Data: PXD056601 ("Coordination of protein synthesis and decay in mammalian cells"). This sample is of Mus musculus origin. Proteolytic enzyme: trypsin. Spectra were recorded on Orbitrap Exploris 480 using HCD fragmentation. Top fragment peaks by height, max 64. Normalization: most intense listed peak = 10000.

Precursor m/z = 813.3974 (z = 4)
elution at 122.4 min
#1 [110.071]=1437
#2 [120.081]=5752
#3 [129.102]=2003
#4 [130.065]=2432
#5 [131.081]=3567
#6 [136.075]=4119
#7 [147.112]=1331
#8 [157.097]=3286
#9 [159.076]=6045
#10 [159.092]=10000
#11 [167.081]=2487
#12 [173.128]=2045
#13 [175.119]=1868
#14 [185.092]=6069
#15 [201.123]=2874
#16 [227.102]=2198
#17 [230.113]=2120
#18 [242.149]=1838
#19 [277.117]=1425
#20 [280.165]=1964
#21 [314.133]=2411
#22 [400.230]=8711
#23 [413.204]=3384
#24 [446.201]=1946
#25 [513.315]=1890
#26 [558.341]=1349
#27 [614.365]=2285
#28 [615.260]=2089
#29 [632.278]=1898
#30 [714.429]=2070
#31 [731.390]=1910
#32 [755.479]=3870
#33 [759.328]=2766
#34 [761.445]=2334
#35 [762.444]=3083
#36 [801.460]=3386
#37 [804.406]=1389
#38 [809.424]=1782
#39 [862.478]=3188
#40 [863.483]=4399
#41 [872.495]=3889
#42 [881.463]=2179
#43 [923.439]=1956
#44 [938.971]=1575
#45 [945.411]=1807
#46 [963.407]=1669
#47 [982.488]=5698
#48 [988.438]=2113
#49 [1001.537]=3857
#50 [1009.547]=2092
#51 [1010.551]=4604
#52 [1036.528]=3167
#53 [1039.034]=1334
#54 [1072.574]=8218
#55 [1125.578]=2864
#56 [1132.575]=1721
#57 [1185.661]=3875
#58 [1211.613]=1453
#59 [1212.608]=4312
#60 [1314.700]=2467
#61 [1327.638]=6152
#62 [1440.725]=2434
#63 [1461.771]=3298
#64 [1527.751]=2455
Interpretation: SAAPESPGYQWLSDGSGVFEIAEASGVRPGTK
Confidence: 99%
Elemental formula: C143H216N38O49 | From protein: Heat shock protein 75 kDa, mitochondrial (Trap1, Q9CQN1) | Residues: 223-254
Assigned peaks:
#1 [110.071]=1437 "none"
#2 [120.081]=5752 "F immonium"
#3 [129.102]=2003 "y1-18"
#4 [130.065]=2432 "none"
#5 [131.081]=3567 "a2"
#6 [136.075]=4119 "Y immonium"
#7 [147.112]=1331 "y1"
#8 [157.097]=3286 "int. GV"
#9 [159.076]=6045 "b2"
#10 [159.092]=10000 "W immonium"
#11 [167.081]=2487 "int. SP-18"
#12 [173.128]=2045 "int. LS-28"
#13 [175.119]=1868 "none"
#14 [185.092]=6069 "int. SP"
#15 [201.123]=2874 "int. LS"
#16 [227.102]=2198 "int. PE"
#17 [230.113]=2120 "b3"
#18 [242.149]=1838 "none"
#19 [277.117]=1425 "int. FE"
#20 [280.165]=1964 "none"
#21 [314.133]=2411 "int. PES"
#22 [400.230]=8711 "int. SGVR"
#23 [413.204]=3384 "none"
#24 [446.201]=1946 "int. PGYQ"
#25 [513.315]=1890 "none"
#26 [558.341]=1349 "y5"
#27 [614.365]=2285 "none"
#28 [615.260]=2089 "none"
#29 [632.278]=1898 "none"
#30 [714.429]=2070 "y7"
#31 [731.390]=1910 "y14^2+"
#32 [755.479]=3870 "none"
#33 [759.328]=2766 "none"
#34 [761.445]=2334 "none"
#35 [762.444]=3083 "none"
#36 [801.460]=3386 "y8"
#37 [804.406]=1389 "none"
#38 [809.424]=1782 "y16^2+"
#39 [862.478]=3188 "none"
#40 [863.483]=4399 "none"
#41 [872.495]=3889 "y9"
#42 [881.463]=2179 "y18^2+"
#43 [923.439]=1956 "none"
#44 [938.971]=1575 "y19^2+"
#45 [945.411]=1807 "none"
#46 [963.407]=1669 "none"
#47 [982.488]=5698 "y20^2+"
#48 [988.438]=2113 "b10"
#49 [1001.537]=3857 "y10"
#50 [1009.547]=2092 "none"
#51 [1010.551]=4604 "none"
#52 [1036.528]=3167 "none"
#53 [1039.034]=1334 "y21^2+"
#54 [1072.574]=8218 "y11"
#55 [1125.578]=2864 "none"
#56 [1132.575]=1721 "none"
#57 [1185.661]=3875 "y12"
#58 [1211.613]=1453 "none"
#59 [1212.608]=4312 "none"
#60 [1314.700]=2467 "y13"
#61 [1327.638]=6152 "none"
#62 [1440.725]=2434 "none"
#63 [1461.771]=3298 "y14"
#64 [1527.751]=2455 "none"